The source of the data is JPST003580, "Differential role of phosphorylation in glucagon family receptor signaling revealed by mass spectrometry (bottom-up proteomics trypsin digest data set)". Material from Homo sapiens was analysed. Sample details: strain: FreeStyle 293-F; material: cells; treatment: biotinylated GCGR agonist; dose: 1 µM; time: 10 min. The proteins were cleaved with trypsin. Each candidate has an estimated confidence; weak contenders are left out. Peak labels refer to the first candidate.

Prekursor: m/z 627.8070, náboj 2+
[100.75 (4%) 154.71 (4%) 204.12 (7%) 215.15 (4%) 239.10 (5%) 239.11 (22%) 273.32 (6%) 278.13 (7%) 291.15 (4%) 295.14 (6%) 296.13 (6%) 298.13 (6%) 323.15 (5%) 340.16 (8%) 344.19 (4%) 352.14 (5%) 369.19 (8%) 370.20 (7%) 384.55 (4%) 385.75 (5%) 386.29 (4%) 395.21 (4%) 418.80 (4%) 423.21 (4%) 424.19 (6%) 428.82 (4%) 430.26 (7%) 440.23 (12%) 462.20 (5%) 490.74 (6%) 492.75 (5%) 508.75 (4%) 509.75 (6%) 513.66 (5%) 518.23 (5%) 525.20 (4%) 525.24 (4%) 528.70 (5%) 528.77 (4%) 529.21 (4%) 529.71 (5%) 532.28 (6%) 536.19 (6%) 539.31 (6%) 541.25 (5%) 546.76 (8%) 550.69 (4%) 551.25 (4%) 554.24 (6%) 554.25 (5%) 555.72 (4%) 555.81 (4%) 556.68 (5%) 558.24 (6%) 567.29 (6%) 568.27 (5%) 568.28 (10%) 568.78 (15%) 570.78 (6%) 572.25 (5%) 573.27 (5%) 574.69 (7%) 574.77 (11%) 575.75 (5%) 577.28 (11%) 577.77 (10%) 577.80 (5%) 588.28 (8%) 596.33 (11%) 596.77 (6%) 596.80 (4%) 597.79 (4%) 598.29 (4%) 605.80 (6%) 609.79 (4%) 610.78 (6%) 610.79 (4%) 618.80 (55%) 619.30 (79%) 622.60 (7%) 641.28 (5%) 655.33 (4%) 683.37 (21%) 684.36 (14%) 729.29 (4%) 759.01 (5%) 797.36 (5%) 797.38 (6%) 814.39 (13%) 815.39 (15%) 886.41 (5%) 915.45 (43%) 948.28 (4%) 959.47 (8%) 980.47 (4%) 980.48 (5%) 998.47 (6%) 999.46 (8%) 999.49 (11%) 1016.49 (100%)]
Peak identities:
369.19	y2
440.23	y3
539.31	y4
596.33	y5
683.37	y6
814.39	y7
915.45	y8
1016.49	y9
508.75	y9++
577.28	y10++
239.11	b2
340.16	b3
572.25	b5
886.41	b9
423.21	y3-NH3
797.38	y7-NH3
998.47	y9-H2O
999.46	y9-NH3
568.27	y10-H2O++
568.78	y10-NH3++
554.24	b5-H2O
641.28	b6-H2O
797.36	b8-H2O
618.80	precursor-H2O++
619.30	precursor-NH3++
Putative peptide: THTTMSGVAH[Carbamidomethyl]R (confidence 75%); else something unlisted (confidence 25%)